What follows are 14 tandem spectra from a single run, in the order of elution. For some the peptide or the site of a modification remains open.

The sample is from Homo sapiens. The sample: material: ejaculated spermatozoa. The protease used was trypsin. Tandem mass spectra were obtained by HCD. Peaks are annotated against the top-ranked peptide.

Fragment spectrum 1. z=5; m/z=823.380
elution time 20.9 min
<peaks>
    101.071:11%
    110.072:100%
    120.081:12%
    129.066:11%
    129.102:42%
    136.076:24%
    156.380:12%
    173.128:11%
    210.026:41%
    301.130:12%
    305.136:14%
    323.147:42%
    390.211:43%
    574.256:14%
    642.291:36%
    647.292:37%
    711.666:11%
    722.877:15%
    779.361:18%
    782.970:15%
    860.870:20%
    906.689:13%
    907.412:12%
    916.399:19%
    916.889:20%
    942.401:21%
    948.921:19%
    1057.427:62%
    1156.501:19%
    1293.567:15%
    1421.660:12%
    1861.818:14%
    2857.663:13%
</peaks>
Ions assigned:
* 390.211 = y_3 +QSR
* 642.291 = y_5 +HD
* 942.401 = y_8 +AND
* 1057.427 = y_9 +D
* 1156.501 = y_10 +V
* 1293.567 = y_11 +H
* 647.292 = y_11++
* 860.870 = y_14++ +YTY
* 574.256 = y_14+++
* 323.147 = b_3 +GQH
* 779.361 = b_14++
* 916.399 = y_15-H2O++
* 916.889 = y_15-NH3++
* 305.136 = b_3-H2O
* 301.130 = internal-HY
* 101.071 = imm Q
* 110.072 = imm H
* 120.081 = imm F
* 136.076 = imm Y
Potential peptides:
- GQHYSGQKGKQQTESKGSFSIQ[Deamidated]YTYHVDANDHDQSR	0.20
- GQHYSGQKGKQ[Deamidated]QTESKGSFSIQYTYHVDANDHDQSR	0.20
- GQHYSGQKGKQQ[Deamidated]TESKGSFSIQYTYHVDANDHDQSR	0.20
- GQHYSGQ[Deamidated]KGKQQTESKGSFSIQYTYHVDANDHDQSR	0.20
Same sequence; the site is what is uncertain.

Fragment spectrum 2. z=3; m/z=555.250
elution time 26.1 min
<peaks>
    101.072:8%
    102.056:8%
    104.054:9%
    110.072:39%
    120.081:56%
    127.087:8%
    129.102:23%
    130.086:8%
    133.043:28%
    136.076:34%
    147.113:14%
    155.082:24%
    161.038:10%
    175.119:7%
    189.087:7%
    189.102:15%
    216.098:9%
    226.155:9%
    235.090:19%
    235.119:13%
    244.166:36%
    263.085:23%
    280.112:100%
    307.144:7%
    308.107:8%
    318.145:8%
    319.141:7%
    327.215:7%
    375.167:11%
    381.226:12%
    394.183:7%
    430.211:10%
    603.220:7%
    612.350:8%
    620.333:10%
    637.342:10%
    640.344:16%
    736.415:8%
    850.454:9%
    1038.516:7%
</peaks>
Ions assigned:
* 147.113 = y_1 +K
* 244.166 = y_2 +P
* 381.226 = y_3 +H
* 637.342 = y_5 +QQ
* 736.415 = y_6 +V
* 850.454 = y_7 +N
* 1038.516 = y_9 +GM
* 308.107 = b_2 +C[Carbamidomethyl]F
* 129.102 = y_1-H2O
* 130.086 = y_1-NH3
* 226.155 = y_2-H2O
* 133.043 = a_1
* 280.112 = a_2
* 127.087 = internal-PG-CO
* 155.082 = internal-PG
* 235.119 = internal-HP
* 318.145 = internal-PGY
* 375.167 = internal-PGYG
* 394.183 = internal-QQH
* 101.072 = imm Q
* 104.054 = imm M
* 110.072 = imm H
* 120.081 = imm F
* 136.076 = imm Y
Potential peptides:
- C[Carbamidomethyl]FPGYGMNVQQHPK picked at isotope +1	0.70
- C[Carbamidomethyl]FPGYGMN[Deamidated]VQQHPK	0.20
The extra dalton could be deamidation or an isotope peak.
Taxon: Homo sapiens

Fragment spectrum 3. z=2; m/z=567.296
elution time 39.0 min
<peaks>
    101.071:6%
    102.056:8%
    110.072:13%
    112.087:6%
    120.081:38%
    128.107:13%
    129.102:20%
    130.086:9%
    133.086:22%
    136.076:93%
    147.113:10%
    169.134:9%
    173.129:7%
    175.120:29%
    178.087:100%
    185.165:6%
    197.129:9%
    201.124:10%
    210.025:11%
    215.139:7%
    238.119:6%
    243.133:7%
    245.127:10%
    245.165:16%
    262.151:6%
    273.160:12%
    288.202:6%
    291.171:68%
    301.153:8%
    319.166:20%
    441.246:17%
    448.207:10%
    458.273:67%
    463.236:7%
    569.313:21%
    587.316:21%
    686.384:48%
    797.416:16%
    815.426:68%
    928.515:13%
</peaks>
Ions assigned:
* 175.120 = y_1 +R
* 262.151 = y_2 +S
* 458.273 = y_4 +PV
* 587.316 = y_5 +E
* 686.384 = y_6 +V
* 815.426 = y_7 +E
* 928.515 = y_8 +L
* 319.166 = b_2 +[Acetyl]-YL
* 448.207 = b_3 +E
* 245.127 = y_2-NH3
* 441.246 = y_4-NH3
* 797.416 = y_7-H2O
* 301.153 = b_2-H2O
* 178.087 = a_1
* 291.171 = a_2
* 169.134 = internal-PV-CO
* 197.129 = internal-PV
* 215.139 = internal-LE-CO
* 243.133 = internal-LE
* 102.056 = imm E
* 112.087 = imm R-NH3
* 136.076 = imm Y
Potential peptides:
- [Acetyl]-YLEVEPVSR	0.99
Calculated monoisotopic mass: 1132.5764 Da
Bonds covered: 7 of 8
Taxon: Homo sapiens

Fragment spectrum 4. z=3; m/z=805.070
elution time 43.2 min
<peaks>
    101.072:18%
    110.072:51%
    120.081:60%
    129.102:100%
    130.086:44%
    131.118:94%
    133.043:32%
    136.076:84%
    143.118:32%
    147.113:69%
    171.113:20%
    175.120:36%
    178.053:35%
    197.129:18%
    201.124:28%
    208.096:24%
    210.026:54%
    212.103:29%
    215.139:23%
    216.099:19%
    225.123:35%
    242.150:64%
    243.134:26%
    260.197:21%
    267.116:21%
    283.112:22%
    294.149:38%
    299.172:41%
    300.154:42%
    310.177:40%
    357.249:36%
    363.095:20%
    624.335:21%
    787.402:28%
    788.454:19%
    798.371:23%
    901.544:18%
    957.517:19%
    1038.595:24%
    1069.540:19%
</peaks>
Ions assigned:
* 147.113 = y_1 +K
* 310.177 = y_2 +Y
* 624.335 = y_5 +TNV
* 787.402 = y_6 +Y
* 957.517 = y_8 +GI
* 242.150 = b_2 +LQ
* 299.172 = b_3 +G
* 129.102 = y_1-H2O
* 130.086 = y_1-NH3
* 225.123 = b_2-NH3
* 300.154 = internal-GIE
* 101.072 = imm Q
* 110.072 = imm H
* 120.081 = imm F
* 136.076 = imm Y
Potential peptides:
- LQGIEVGHFM[Oxidation]GGDVGIYTNVYK	0.90
Calculated monoisotopic mass: 2412.1784 Da
Bonds covered: 7 of 21
Taxon: Homo sapiens

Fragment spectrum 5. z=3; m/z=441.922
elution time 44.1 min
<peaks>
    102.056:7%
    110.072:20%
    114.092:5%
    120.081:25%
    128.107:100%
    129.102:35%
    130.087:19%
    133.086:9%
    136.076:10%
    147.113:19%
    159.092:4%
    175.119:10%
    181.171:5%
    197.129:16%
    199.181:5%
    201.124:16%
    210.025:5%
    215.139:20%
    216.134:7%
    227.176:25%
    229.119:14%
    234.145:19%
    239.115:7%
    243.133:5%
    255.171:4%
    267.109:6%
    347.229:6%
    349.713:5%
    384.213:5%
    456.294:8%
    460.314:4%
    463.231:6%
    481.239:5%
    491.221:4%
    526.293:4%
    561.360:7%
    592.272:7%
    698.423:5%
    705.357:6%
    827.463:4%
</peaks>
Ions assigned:
* 147.113 = y_1 +K
* 234.145 = y_2 +S
* 347.229 = y_3 +L
* 460.314 = y_4 +L
* 561.360 = y_5 +T
* 698.423 = y_6 +H
* 349.713 = y_6++
* 827.463 = y_7 +E
* 255.171 = b_2 +[Acetyl]-LV
* 384.213 = b_3 +E
* 129.102 = y_1-H2O
* 130.087 = y_1-NH3
* 216.134 = y_2-H2O
* 526.293 = y_9-H2O++
* 128.107 = a_1
* 227.176 = a_2
* 197.129 = internal-TL-H2O
* 201.124 = internal-LS
* 215.139 = internal-TL
* 229.119 = internal-VE
* 239.115 = internal-HT
* 243.133 = internal-EL
* 267.109 = internal-EH
* 481.239 = internal-LEHT
* 102.056 = imm E
* 110.072 = imm H
Potential peptides:
- [Acetyl]-LVELEHTLLSK	0.99
Calculated monoisotopic mass: 1322.7446 Da
Bonds covered: 9 of 10
Taxon: Homo sapiens

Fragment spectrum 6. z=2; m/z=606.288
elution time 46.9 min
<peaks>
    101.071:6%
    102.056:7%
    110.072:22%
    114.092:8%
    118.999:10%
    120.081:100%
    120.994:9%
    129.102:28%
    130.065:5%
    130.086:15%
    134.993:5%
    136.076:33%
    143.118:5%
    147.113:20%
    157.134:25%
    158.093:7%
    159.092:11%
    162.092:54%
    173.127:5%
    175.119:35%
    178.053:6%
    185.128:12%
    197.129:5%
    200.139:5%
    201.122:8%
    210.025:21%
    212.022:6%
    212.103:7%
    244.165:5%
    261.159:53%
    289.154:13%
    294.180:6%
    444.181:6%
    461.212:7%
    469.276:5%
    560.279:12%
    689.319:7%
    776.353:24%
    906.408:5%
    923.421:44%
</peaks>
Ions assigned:
* 175.119 = y_1 +R
* 461.212 = y_4 +NGD
* 560.279 = y_5 +V
* 689.319 = y_6 +E
* 776.353 = y_7 +S
* 923.421 = y_8 +F
* 289.154 = b_2 +[Acetyl]-FV
* 158.093 = y_1-NH3
* 444.181 = y_4-NH3
* 162.092 = a_1
* 261.159 = a_2
* 102.056 = imm E
* 120.081 = imm F
Potential peptides:
- [Acetyl]-FVFSEVNGDR	0.99
Calculated monoisotopic mass: 1210.5619 Da
Bonds covered: 6 of 9
Taxon: Homo sapiens

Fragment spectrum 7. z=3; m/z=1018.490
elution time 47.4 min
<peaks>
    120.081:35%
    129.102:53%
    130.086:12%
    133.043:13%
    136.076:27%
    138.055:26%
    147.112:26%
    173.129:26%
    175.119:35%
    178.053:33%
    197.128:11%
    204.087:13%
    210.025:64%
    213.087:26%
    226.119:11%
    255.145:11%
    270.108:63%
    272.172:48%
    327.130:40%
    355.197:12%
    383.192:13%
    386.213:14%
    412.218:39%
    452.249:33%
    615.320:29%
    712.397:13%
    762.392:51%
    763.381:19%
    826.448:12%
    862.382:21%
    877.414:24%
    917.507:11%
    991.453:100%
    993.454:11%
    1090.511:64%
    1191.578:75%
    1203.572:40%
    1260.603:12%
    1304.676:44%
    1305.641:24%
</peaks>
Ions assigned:
* 175.119 = y_1 +R
* 272.172 = y_2 +P
* 386.213 = y_3 +N
* 615.320 = y_5 +TQ
* 762.392 = y_6 +F
* 877.414 = y_7 +D
* 991.453 = y_8 +N
* 1090.511 = y_9 +V
* 1191.578 = y_10 +T
* 1304.676 = y_11 +I
* 255.145 = y_2-NH3
* 213.087 = internal-PD
* 270.108 = internal-GPD
* 327.130 = internal-GPDG
* 383.192 = internal-IGPD
* 120.081 = imm F
* 136.076 = imm Y
Potential peptides:
- [Carbamyl]-MLNYM[Oxidation]EQEVIGPDGIITVNDFTQNPR	0.70
- [Carbamyl]-M[Oxidation]LNYMEQEVIGPDGIITVNDFTQNPR	0.20
Same sequence; the site is what is uncertain.
Taxon: Homo sapiens

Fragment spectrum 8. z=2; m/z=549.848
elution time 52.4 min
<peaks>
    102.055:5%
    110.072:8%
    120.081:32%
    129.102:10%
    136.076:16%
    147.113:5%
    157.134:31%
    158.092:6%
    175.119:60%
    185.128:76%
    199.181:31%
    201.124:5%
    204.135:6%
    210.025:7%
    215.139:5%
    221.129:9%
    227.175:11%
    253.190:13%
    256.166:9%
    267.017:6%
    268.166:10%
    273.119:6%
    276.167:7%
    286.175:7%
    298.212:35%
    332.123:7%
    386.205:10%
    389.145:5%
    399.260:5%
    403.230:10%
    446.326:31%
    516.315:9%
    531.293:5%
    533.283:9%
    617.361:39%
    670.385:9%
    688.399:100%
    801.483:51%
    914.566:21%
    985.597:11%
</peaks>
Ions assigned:
* 175.119 = y_1 +R
* 403.230 = y_3 +LD
* 516.315 = y_4 +I
* 617.361 = y_5 +T
* 688.399 = y_6 +A
* 801.483 = y_7 +I
* 914.566 = y_8 +L
* 985.597 = y_9 +A
* 185.128 = b_2 +LA
* 298.212 = b_3 +L
* 158.092 = y_1-NH3
* 273.119 = y_2-NH3
* 386.205 = y_3-NH3
* 670.385 = y_6-H2O
* 157.134 = a_2
* 199.181 = internal-LI-CO
* 215.139 = internal-TI
* 227.175 = internal-LI
* 268.166 = internal-IAT-H2O
* 286.175 = internal-IAT
* 399.260 = internal-LIAT
Potential peptides:
- LALIATILDR	0.99
Calculated monoisotopic mass: 1097.6808 Da
Bonds covered: 8 of 9
Taxon: Homo sapiens

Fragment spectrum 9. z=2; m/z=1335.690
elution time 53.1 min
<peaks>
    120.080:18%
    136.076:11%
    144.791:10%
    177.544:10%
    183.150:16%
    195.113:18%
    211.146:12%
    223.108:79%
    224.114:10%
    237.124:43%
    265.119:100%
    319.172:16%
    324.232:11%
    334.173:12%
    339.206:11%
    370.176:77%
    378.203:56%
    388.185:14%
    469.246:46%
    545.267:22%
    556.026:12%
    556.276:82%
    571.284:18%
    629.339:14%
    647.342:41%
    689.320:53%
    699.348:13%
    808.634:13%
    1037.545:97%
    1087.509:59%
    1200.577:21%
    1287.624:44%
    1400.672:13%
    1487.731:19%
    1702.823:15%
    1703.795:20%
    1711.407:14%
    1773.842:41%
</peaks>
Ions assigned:
* 319.172 = y_3 +SGR
* 545.267 = y_5 +PE
* 689.320 = y_7 +GS
* 1087.509 = y_11
* 1200.577 = y_12 +I
* 1287.624 = y_13 +S
* 1487.731 = y_15 +SL
* 1702.823 = y_17 +SQ
* 388.185 = b_3 +[Acetyl]-TPF
* 223.108 = b_2-H2O
* 370.176 = b_3-H2O
* 469.246 = b_4-H2O
* 556.276 = b_5-H2O
* 334.173 = internal-FVS
* 120.080 = imm F
* 224.114 = b_2-H2O 13C
Potential peptides:
- [Acetyl]-TPFVSPLLASQSLSIGNQVGSPESGR	0.90
Calculated monoisotopic mass: 2669.3661 Da
Bonds covered: 9 of 25
Taxon: Homo sapiens

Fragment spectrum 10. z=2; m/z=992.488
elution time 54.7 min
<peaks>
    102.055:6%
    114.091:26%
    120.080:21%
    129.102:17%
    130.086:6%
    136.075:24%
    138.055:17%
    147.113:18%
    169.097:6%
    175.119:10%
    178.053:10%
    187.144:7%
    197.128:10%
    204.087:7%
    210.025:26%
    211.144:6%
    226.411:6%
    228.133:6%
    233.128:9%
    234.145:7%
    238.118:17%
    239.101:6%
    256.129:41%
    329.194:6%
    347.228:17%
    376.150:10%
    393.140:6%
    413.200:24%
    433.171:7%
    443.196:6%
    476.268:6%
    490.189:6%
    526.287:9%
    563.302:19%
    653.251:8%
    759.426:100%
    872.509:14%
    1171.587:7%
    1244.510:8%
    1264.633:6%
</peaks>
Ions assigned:
* 147.113 = y_1 +K
* 234.145 = y_2 +S
* 347.228 = y_3 +L
* 476.268 = y_4 +E
* 563.302 = y_5 +S
* 759.426 = y_7 +PV
* 872.509 = y_8 +I
* 1264.633 = y_11 +DNY
* 256.129 = b_2 +[Acetyl]-VN
* 129.102 = y_1-H2O
* 130.086 = y_1-NH3
* 238.118 = b_2-H2O
* 239.101 = b_2-NH3
* 443.196 = b_4-NH3
* 114.091 = a_1
* 228.133 = a_2
* 197.128 = internal-PV
* 211.144 = internal-IP
* 376.150 = internal-PYD
* 393.140 = internal-YDN
* 413.200 = internal-PVSE
* 433.171 = internal-GPYD
* 490.189 = internal-PYDN
* 526.287 = internal-PVSEL
* 653.251 = internal-PYDNY
* 102.055 = imm E
* 120.080 = imm F
* 136.075 = imm Y
Potential peptides:
- [Acetyl]-VNFGPYDNYIPVSELSK	0.99
Calculated monoisotopic mass: 1982.9626 Da
Bonds covered: 9 of 16
Taxon: Homo sapiens

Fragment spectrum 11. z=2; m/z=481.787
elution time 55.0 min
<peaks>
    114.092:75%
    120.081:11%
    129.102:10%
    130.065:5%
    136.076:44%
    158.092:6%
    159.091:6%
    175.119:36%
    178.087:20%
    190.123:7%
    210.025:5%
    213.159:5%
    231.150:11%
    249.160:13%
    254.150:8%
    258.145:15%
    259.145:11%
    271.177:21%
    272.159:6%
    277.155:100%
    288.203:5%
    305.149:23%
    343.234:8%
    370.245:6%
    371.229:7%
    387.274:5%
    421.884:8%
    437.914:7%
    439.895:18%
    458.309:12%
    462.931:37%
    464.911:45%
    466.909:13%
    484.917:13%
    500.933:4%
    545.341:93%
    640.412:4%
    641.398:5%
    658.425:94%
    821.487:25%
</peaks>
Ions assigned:
* 175.119 = y_1 +R
* 288.203 = y_2 +L
* 387.274 = y_3 +V
* 458.309 = y_4 +A
* 545.341 = y_5 +S
* 658.425 = y_6 +I
* 821.487 = y_7 +Y
* 305.149 = b_2 +[Acetyl]-VY
* 158.092 = y_1-NH3
* 271.177 = y_2-NH3
* 370.245 = y_3-NH3
* 640.412 = y_6-H2O
* 641.398 = y_6-NH3
* 114.092 = a_1
* 277.155 = a_2
* 213.159 = internal-VL
* 254.150 = internal-ISA-H2O
* 258.145 = internal-SAV
* 272.159 = internal-ISA
* 371.229 = internal-ISAV
* 136.076 = imm Y
Potential peptides:
- [Acetyl]-VYISAVLR	0.99
Calculated monoisotopic mass: 961.5597 Da
Bonds covered: 7 of 7
Taxon: Homo sapiens

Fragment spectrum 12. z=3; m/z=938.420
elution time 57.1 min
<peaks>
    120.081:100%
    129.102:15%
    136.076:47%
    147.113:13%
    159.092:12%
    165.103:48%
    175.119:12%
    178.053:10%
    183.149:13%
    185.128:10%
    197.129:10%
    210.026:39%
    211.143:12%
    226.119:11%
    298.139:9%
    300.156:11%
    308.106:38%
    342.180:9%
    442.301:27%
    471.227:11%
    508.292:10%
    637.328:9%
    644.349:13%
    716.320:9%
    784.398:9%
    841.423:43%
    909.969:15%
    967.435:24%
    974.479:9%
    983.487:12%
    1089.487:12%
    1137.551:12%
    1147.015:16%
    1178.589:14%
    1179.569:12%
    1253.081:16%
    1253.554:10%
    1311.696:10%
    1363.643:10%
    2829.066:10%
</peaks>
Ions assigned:
* 175.119 = y_1 +R
* 508.292 = y_4 +SFV
* 637.328 = y_5 +E
* 784.398 = y_6 +F
* 983.487 = y_8 +QA
* 1253.081 = y_20++
* 308.106 = b_2 +FC[Carbamidomethyl]
* 120.081 = imm F
* 136.076 = imm Y
Potential peptides:
- FC[Carbamidomethyl]NVDDDELREYC[Carbamidomethyl]IQAFESFVR picked at isotope +1	0.85
- FC[Carbamidomethyl]NVDDDELREYC[Carbamidomethyl]IQ[Deamidated]AFESFVR	0.05
The extra dalton could be deamidation or an isotope peak.
Calculated monoisotopic mass: 2811.2269 Da
Bonds covered: 6 of 21
Taxon: Homo sapiens

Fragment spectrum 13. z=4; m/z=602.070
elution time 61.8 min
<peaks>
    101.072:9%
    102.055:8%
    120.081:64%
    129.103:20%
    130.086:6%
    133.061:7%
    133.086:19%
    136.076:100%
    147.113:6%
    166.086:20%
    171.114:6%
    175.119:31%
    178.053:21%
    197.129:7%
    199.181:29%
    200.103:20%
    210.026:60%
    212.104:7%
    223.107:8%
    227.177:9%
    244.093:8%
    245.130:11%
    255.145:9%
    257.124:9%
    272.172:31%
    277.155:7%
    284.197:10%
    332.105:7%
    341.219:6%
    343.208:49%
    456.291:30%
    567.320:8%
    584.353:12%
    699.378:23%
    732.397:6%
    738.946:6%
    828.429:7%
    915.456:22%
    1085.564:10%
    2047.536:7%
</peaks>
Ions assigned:
* 175.119 = y_1 +R
* 272.172 = y_2 +P
* 343.208 = y_3 +A
* 456.291 = y_4 +L
* 584.353 = y_5 +Q
* 699.378 = y_6 +D
* 828.429 = y_7 +E
* 915.456 = y_8 +S
* 1085.564 = y_10 +GL
* 227.177 = b_2 +IL
* 284.197 = b_3 +G
* 255.145 = y_2-NH3
* 567.320 = y_5-NH3
* 199.181 = a_2
* 171.114 = internal-LG
* 200.103 = internal-AQ
* 244.093 = internal-DQ
* 257.124 = internal-AQG
* 277.155 = internal-YI
* 341.219 = internal-GLVA
* 101.072 = imm Q
* 102.055 = imm E
* 136.076 = imm Y
Potential peptides:
- ILGLVADYYIAQGLSEDQLAPR	0.90
Calculated monoisotopic mass: 2404.2638 Da
Bonds covered: 11 of 21
Taxon: Homo sapiens

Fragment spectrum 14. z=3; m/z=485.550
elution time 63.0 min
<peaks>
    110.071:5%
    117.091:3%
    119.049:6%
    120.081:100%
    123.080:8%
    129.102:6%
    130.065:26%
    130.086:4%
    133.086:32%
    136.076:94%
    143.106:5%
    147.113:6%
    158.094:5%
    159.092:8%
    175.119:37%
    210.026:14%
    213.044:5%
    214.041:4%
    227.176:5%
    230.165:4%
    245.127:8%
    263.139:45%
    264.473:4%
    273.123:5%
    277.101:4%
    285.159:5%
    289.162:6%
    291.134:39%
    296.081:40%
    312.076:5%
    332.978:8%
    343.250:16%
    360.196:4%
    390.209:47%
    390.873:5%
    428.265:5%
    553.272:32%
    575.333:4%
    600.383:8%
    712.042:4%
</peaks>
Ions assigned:
* 175.119 = y_1 +R
* 289.162 = y_2 +N
* 390.209 = y_3 +T
* 553.272 = y_4 +Y
* 291.134 = b_2 +[Acetyl]-TF
* 158.094 = y_1-NH3
* 273.123 = b_2-H2O
* 263.139 = a_2
* 120.081 = imm F
* 136.076 = imm Y
* 159.092 = imm W
Potential peptides:
- [Acetyl]-TFYWDFYTNR	0.99
Calculated monoisotopic mass: 1453.6303 Da
Bonds covered: 5 of 9
Taxon: Homo sapiens